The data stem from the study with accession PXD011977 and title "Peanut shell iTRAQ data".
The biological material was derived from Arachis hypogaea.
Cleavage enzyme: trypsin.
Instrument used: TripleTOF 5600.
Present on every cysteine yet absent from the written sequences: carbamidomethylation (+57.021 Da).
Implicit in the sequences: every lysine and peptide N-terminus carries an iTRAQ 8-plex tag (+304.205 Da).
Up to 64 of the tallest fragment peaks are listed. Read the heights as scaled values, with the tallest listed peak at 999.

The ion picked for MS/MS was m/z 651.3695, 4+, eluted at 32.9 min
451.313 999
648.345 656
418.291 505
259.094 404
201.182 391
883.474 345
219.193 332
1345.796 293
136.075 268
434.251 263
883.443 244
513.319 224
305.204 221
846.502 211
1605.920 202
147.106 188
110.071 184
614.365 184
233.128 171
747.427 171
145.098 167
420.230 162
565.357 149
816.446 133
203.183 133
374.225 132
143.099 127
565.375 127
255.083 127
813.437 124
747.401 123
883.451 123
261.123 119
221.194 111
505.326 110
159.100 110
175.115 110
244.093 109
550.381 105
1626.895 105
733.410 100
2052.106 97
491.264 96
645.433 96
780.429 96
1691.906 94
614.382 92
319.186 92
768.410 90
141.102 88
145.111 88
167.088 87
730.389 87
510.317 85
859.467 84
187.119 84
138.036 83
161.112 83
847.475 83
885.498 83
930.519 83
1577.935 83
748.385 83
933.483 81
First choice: EVDVVISTVGHGQIADQVK (confidence 0.45) or EVDVVISTVGHGQLADQVK (confidence 0.45)
Precursor neutral mass: 2601.449 Da
Labelled peaks (first sequence): 451.313: y1, 648.345: b3, 434.251: b1, 110.071: imm(H), 813.437: b13^2+, 505.326: a2, 550.381: y2, 2052.106: y17-18, 847.475: y5-17